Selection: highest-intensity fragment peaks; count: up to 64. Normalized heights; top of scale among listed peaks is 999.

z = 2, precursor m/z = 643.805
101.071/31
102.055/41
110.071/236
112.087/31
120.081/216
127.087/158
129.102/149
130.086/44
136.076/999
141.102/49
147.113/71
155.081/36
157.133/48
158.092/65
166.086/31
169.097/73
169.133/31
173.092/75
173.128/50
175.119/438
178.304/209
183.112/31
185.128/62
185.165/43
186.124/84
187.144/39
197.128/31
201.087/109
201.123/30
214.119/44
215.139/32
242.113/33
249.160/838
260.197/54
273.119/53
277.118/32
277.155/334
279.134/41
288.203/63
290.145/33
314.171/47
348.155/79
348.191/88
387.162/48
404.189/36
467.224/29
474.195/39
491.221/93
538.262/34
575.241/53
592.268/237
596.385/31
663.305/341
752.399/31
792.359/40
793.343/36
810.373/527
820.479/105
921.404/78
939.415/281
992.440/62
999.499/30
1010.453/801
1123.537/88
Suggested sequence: YLAEFATSNDR - near certain
Formula: C56H83N15O20 | Calculated monoisotopic mass: 1285.5939 Da | Intensity explained: 77% | Cleavages seen: 10 of 10 | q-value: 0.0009 | Protein match: 14-3-3 protein epsilon (O3P69_009845, A0AAW0SNI1) | Location: 218-228 | Observed mass: 1285.595 Da | Order not shown by the fragments: none
Interpreted peaks:
E immonium: 102.06
R-NH3 immonium: 112.09
F immonium: 120.08
Y immonium: 136.08
int(AT-H2O): 155.08
int(LA-CO): 157.13
y1-NH3: 158.09
int(AT): 173.09
y1: 175.12
int(LA): 185.13
int(AE): 201.09
a2: 249.16
y2-NH3: 273.12
int(EF): 277.12
b2: 277.16
y2: 290.15
int(LAE): 314.17
int(AEF): 348.16
b3: 348.19
y3-NH3: 387.16
y3: 404.19
y4-NH3: 474.20
y4: 491.22
y5-NH3: 575.24
y5: 592.27
y6: 663.31
y7-H2O: 792.36
y7-NH3: 793.34
y7: 810.37
y8-H2O: 921.40
y8: 939.42
y9-H2O: 992.44
y9: 1010.45
y10: 1123.54

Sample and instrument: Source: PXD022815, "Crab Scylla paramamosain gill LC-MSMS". The origin of the sample is Scylla paramamosain. Peptides were produced with trypsin as the protease. Instrument used: Orbitrap Fusion Lumos. Fragmentation used: HCD.